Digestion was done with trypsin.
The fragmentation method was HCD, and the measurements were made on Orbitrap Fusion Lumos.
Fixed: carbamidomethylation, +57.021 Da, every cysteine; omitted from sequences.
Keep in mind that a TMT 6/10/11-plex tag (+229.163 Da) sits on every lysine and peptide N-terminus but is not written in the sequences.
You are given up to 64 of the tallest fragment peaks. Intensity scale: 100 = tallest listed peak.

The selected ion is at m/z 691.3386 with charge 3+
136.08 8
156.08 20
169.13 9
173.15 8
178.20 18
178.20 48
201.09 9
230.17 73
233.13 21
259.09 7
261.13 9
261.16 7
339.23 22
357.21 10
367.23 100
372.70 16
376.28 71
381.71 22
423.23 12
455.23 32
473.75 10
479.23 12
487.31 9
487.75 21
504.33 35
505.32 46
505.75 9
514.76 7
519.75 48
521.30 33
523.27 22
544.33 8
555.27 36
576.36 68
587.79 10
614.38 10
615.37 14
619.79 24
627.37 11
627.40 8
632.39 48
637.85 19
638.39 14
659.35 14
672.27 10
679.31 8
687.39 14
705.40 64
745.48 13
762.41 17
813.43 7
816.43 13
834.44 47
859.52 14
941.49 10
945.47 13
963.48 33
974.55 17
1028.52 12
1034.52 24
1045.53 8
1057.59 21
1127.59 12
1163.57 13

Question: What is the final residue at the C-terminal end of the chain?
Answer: Lysine, i.e. K.

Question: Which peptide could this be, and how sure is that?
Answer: HPGPSGM(ox)EAEEEAEK
Chance of being right: 99%

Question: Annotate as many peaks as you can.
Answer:
- 201.09: internal EA
- 230.17: tag ion
- 259.09: internal EE
- 261.16: b3++
- 339.23: a1
- 367.23: b1
- 372.70: b6-H2O++
- 376.28: y1
- 381.71: b6++
- 455.23: b7++
- 487.31: y2-H2O
- 505.32: y2
- 519.75: b8++
- 521.30: b3
- 555.27: b9++
- 576.36: y3
- 619.79: b10++
- 687.39: y4-H2O
- 762.41: b6
- 816.43: y5-H2O
- 834.44: y5
- 945.47: y6-H2O
- 963.48: y6
- 1034.52: y7
- 1045.53: b9-CH4SO
- 1163.57: y8

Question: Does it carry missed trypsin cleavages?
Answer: No missed cleavages.

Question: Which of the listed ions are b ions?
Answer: b1, b3, b6, b7, b8, b9 and b10.

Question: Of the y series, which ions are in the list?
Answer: y1, y2, y3, y5, y6, y7 and y8.